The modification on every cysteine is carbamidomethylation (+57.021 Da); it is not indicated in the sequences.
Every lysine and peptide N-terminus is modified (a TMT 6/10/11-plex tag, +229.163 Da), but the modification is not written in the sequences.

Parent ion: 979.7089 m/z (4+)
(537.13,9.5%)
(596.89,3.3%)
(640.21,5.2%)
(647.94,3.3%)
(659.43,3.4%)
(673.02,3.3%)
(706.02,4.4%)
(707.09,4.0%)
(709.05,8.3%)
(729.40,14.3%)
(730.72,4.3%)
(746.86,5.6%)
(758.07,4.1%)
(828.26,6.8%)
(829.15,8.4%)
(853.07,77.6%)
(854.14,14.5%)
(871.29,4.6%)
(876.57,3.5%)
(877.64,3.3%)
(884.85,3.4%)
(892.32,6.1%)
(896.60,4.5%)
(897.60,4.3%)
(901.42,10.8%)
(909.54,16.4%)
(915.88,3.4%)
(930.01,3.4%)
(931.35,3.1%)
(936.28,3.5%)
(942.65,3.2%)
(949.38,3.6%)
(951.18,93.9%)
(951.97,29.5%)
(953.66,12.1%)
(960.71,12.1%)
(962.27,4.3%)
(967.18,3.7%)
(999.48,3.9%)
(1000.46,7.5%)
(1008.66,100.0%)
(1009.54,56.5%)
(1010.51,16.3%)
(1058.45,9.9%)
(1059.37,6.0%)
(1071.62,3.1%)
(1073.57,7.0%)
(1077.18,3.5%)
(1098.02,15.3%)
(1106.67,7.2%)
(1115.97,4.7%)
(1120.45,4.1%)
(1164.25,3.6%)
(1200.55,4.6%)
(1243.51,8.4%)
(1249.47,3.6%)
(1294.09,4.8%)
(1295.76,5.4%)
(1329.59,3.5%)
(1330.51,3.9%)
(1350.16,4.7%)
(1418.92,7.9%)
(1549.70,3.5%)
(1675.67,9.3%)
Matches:
1) GLEEAPASSEETY[Phospho]QVPTLPRPPTPGPVY[Phospho]EQMR, moderate, 80%
2) GLEEAPASSEETY[Phospho]QVPTLPRPPT[Phospho]PGPVYEQMR, very weak, 5%
Source protein: Cas scaffolding protein family member 4 (CASS4, Q9NQ75); Position in protein: 86-117
Assigned peaks for the first candidate: 853.07 = y14^2 | 909.54 = y15^2 | 1008.66 = y17^2 | 1058.45 = y18^2 | 1243.51 = y20^2 | 1294.09 = y21^2 | 729.40 = b5 | 1071.62 = b9 | 1200.55 = b10 | 1329.59 = b11 | 901.42 = b14^2 | 1106.67 = b18^2 | 951.18 = y16-H2O^2 or b15^2

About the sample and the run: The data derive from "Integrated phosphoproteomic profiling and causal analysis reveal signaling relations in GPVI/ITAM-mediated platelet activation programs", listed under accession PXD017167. Source species: Homo sapiens. The sample: material: washed platelets; clinical group: healthy; extract: phosphotyrosine immunoaffinity enriched peptides. The proteins were cleaved with trypsin. Run on Orbitrap Fusion ETD, fragmented with CID. Expect fragment mass errors of up to 0.5 m/z.